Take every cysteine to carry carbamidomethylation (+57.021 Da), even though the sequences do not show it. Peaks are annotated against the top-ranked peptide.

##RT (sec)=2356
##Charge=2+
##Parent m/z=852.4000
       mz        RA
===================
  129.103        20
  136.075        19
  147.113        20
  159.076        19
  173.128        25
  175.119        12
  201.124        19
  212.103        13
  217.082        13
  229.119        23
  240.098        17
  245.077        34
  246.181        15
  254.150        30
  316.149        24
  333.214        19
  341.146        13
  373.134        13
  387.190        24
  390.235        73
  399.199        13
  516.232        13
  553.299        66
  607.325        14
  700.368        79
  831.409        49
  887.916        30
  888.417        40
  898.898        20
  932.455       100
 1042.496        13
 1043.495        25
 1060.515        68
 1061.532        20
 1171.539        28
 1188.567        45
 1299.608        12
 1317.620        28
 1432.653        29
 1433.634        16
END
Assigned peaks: 147.113 = y1 +K | 246.181 = y2 +V | 333.214 = y3 +S | 390.235 = y4 +G | 553.299 = y5 +Y | 700.368 = y6 +F | 831.409 = y7 +M | 932.455 = y8 +T | 1060.515 = y9 +Q | 1188.567 = y10 +Q | 1317.620 = y11 +E | 1432.653 = y12 +D | 159.076 = b2 +AS | 387.190 = b4 +LD | 516.232 = b5 +E | 129.103 = y1-H2O | 1042.496 = y9-H2O | 1043.495 = y9-NH3 | 1171.539 = y10-NH3 | 1299.608 = y11-H2O | 254.150 = b3-H2O | 173.128 = int. SL-CO | 201.124 = int. SL | 217.082 = int. DE-CO | 229.119 = int. LD | 245.077 = int. DE | 316.149 = int. SLD | 373.134 = int. DEQ | 136.075 = imm Y
Sequences that fit:
#1 ASLDEQQTMFYGSVK (firm)
Modifications: none; Monoisotopic mass: 1702.7872 Da; Error: -1.0 ppm; Share of listed intensity explained: 82%; Backbone bonds with an ion: 13 of 14; Protein match: Vasoactive intestinal polypeptide receptor 1 (VIPR1, P32241); Protein positions: 129-143

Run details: Taxon: Homo sapiens. Fragmented using HCD.